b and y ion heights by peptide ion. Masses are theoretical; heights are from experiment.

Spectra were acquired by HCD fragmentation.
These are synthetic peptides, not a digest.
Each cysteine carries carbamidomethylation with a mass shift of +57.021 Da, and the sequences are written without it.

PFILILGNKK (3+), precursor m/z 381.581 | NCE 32
147.1128:4.5[y1] 223.6397:2.1[y4(2+)] 245.1284:60.3[b2] 275.2078:11.3[y2]
280.1818:9.8[y5(2+)] 336.7238:1.8[y6(2+)] 358.2125:100.0[b3] 389.2507:6.8[y3]
393.2658:2.1[y7(2+)] 446.2722:65.3[y4] 449.8078:1.9[y8(2+)] 471.2966:49.9[b4]
523.3420:1.2[y9(2+)] 559.3562:46.6[y5] 584.3807:5.8[b5] 672.4403:10.1[y6]
785.5244:10.0[y7] 898.6084:0.5[y8]

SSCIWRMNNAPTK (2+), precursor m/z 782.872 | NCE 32
147.1128:37.2[y1] 248.1605:12.7[y2] 335.1020:14.7[b3] 345.2133:100.0[y3]
416.2504:14.1[y4] 559.2822:11.9[y9(2+)] 695.8395:13.9[y11(2+)] 931.4778:13.6[y8]
1117.5571:19.5[y9] 1149.4928:24.8[b9] 1220.5299:82.1[b10]

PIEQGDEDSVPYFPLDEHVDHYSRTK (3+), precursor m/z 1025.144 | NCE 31
211.1441:34.5[b2] 340.1867:32.3[b3] 404.2616:2.3[y3] 468.2453:18.1[b4]
491.2936:9.0[y4] 525.2667:2.7[b5] 571.7887:7.7[y9(2+)] 636.3100:13.7[y10(2+)]
640.2937:11.3[b6] 654.3569:9.6[y5] 693.8235:4.5[y11(2+)] 750.3655:3.0[y12(2+)]
769.3363:5.2[b7] 791.4158:47.8[y6] 798.8919:59.6[y13(2+)] 872.4261:24.6[y14(2+)]
884.3632:12.5[b8] 906.4428:22.2[y7] 953.9578:3.6[y15(2+)] 971.3953:8.4[b9]
1002.4841:100.0[y16(2+)] 1005.5112:10.5[y8] 1034.9603:1.5[b18(2+)] 1052.0183:6.8[y17(2+)]
1070.4636:14.7[b10] 1095.5343:11.6[y18(2+)] 1142.5702:10.9[y9] 1153.0479:5.3[y19(2+)]
1217.5691:5.5[y20(2+)] 1271.6127:12.9[y10] 1275.0826:3.3[y21(2+)] 1303.5934:12.9[y22(2+)]
1330.5797:2.5[b12] 1367.6227:4.4[y23(2+)] 1386.6396:6.3[y11] 1432.1439:8.2[y24(2+)]
1477.6482:2.5[b13] 1488.6859:1.7[y25(2+)] 1499.7238:2.5[y12] 1596.7765:25.0[y13]
1743.8448:3.8[y14]

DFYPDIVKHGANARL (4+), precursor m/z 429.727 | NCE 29
132.1019:49.0[y1] 263.1026:6.7[b2] 369.7039:18.0[y7(2+)] 430.9141:100.0[y12(3+)]
433.7514:6.6[y8(2+)] 473.2831:10.4[y4] 483.2856:10.5[y9(2+)] 485.2685:30.5[y13(3+)]
539.8276:15.9[y10(2+)] 597.3411:33.5[y11(2+)] 601.3416:17.2[y6] 645.8675:33.4[y12(2+)]
738.4006:7.9[y7]

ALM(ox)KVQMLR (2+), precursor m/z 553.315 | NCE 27
175.1190:32.8[y1] 185.1284:21.0[b2] 288.2030:7.6[y2] 332.1638:23.9[b3]
387.7364:8.2[y6(2+)] 419.2435:17.4[y3] 460.2588:7.6[b4] 461.2541:100.0[y7(2+)]
517.7961:24.6[y8(2+)] 547.3021:48.5[y4] 559.3272:13.3[b5] 646.3705:79.6[y5]
774.4655:67.1[y6] 921.5009:20.5[y7]

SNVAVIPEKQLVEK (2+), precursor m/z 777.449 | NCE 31
147.1128:15.2[y1] 202.0822:50.3[b2] 276.1554:10.7[y2] 301.1506:43.5[b3]
372.1878:57.8[b4] 375.2238:5.7[y3] 471.2562:43.3[b5] 485.7820:13.5[y8(2+)]
542.3240:9.6[y9(2+)] 584.3402:10.4[b6] 616.3665:3.6[y5] 627.3768:11.7[y11(2+)]
676.9110:7.0[y12(2+)] 744.4614:7.1[y6] 970.5568:100.0[y8] 1083.6409:35.2[y9]
1182.7092:17.1[y10] 1253.7463:18.3[y11] 1278.7416:4.6[b12]

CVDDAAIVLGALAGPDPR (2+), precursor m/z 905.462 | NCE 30
175.1190:0.8[y1] 260.1064:9.1[b2] 272.1717:100.0[y2] 375.1333:7.9[b3]
484.2514:2.5[y4] 490.1602:10.4[b4] 561.1973:9.6[b5] 612.3100:11.9[y6]
632.2344:23.2[b6] 725.3940:7.2[y7] 745.3185:14.5[b7] 796.4312:10.4[y8]
844.3869:11.3[b8] 853.4526:48.2[y9] 957.4710:3.3[b9] 966.5367:35.8[y10]
1014.4924:2.3[b10] 1065.6051:49.9[y11] 1085.5295:4.4[b11] 1178.6892:26.0[y12]
1198.6136:1.0[b12] 1249.7263:19.1[y13] 1269.6508:0.8[b13] 1320.7634:4.1[y14]
1435.7904:2.6[y15] 1550.8173:8.0[y16]

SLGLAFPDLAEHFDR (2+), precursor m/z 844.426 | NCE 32
175.1190:9.6[y1] 201.1234:11.0[b2] 258.1448:26.0[b3] 290.1459:2.1[y2]
371.2289:6.9[b4] 437.2143:2.9[y3] 442.2660:8.7[b5] 444.2221:1.6[y7(2+)]
501.7356:1.8[y8(2+)] 550.2620:19.5[y9(2+)] 574.2732:10.3[y4] 589.3344:1.3[b6]
623.7962:10.6[y10(2+)] 659.3148:3.3[y11(2+)] 703.3158:4.4[y5] 715.8568:1.1[y12(2+)]
774.3529:6.6[y6] 887.4370:19.5[y7] 1002.4639:5.3[y8] 1099.5167:100.0[y9]
1246.5851:31.5[y10] 1317.6222:22.2[y11] 1430.7063:1.4[y12] 1487.7278:4.4[y13]

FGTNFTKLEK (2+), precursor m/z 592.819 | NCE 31
147.1128:67.1[y1] 205.0972:75.0[b2] 276.1554:34.5[y2] 306.1448:20.5[b3]
383.2289:2.3[y6(2+)] 389.2395:39.9[y3] 420.1878:13.8[b4] 440.2504:24.2[y7(2+)]
455.2451:1.9[b8(2+)] 490.7742:62.6[y8(2+)] 517.3344:25.7[y4] 519.2849:100.0[y9(2+)]
567.2562:9.8[b5] 618.3821:84.9[y5] 668.3038:4.3[b6] 765.4505:88.2[y6]
796.3988:8.0[b7] 879.4935:83.2[y7] 909.4828:23.6[b8] 980.5411:41.4[y8]
1037.5626:59.0[y9] 1038.5255:50.8[b9]

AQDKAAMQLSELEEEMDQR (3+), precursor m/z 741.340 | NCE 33
175.1190:18.9[y1] 200.1030:19.1[b2] 303.1775:100.0[y2] 315.1299:6.3[b3]
358.6734:2.7[b7(2+)] 418.2045:16.9[y3] 422.7027:22.6[b8(2+)] 443.2249:2.4[b4]
479.2448:8.5[b9(2+)] 514.2620:13.7[b5] 522.7607:3.5[b10(2+)] 549.2449:29.6[y4]
585.2991:16.8[b6] 678.2875:38.5[y5] 716.3396:22.1[b7] 807.3301:59.1[y6]
844.3982:35.2[b8] 936.3727:77.5[y7] 957.4822:14.3[b9] 1049.4568:39.9[y8]
1173.5569:9.5[b11] 1178.4994:14.1[y9] 1265.5314:25.3[y10] 1378.6155:5.6[y11]

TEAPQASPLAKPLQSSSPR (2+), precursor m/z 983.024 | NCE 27
175.1190:0.9[y1] 231.0975:3.3[b2] 272.1717:2.6[y2] 302.1347:4.3[b3]
359.2037:1.6[y3] 446.2358:1.0[y4] 527.2460:3.1[b5] 533.2678:3.4[y5]
598.2831:9.3[b6] 640.8697:5.9[y12(2+)] 661.3264:1.4[y6] 684.3857:4.7[y13(2+)]
685.3151:13.6[b7] 719.9042:3.6[y14(2+)] 774.4105:1.0[y7] 832.4600:100.0[y16(2+)]
867.9785:47.6[y17(2+)] 871.4632:43.2[y8] 895.4520:3.1[b9] 932.4998:1.9[y18(2+)]
966.4891:8.3[b10] 999.5582:11.3[y9] 1070.5953:6.7[y10] 1094.5841:5.5[b11]
1183.6793:1.3[y11] 1280.7321:46.6[y12] 1367.7642:18.0[y13] 1432.7794:0.9[b14]
1438.8013:6.9[y14] 1566.8599:1.0[y15] 1663.9126:2.1[y16] 1693.8755:1.0[b17]